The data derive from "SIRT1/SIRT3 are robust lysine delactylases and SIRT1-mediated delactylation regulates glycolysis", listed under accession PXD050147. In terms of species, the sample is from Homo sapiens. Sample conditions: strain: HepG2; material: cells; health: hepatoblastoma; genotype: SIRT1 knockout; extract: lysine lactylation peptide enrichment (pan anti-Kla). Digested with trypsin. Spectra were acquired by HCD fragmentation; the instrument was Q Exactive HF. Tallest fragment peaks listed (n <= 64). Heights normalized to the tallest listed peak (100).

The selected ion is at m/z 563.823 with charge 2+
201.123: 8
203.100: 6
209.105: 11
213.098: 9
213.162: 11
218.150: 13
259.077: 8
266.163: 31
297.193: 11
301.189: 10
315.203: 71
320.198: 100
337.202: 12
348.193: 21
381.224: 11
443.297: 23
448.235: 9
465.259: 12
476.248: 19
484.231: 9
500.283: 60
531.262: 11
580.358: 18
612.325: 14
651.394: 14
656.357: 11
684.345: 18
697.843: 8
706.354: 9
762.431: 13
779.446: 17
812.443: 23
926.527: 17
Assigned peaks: 218.150 = y2 +AK, 315.203 = y3 +P, 443.297 = y4 +K, 580.358 = y5 +H, 651.394 = y6 +A, 779.446 = y7 +Q, 926.527 = y8 +F, 348.193 = b2 +K(lac)F, 476.248 = b3 +Q, 684.345 = b5 +AH, 812.443 = b6 +K, 201.123 = y2-NH3, 297.193 = y3-H2O, 762.431 = y7-NH3, 320.198 = a2, 656.357 = a5, 209.105 = internal AH, 266.163 = internal HK, 465.259 = internal QAHK, 484.231 = internal FQAH
Assignment: K(lac)FQAHKPAK (0.75)
Precursor neutral mass: 1125.631 Da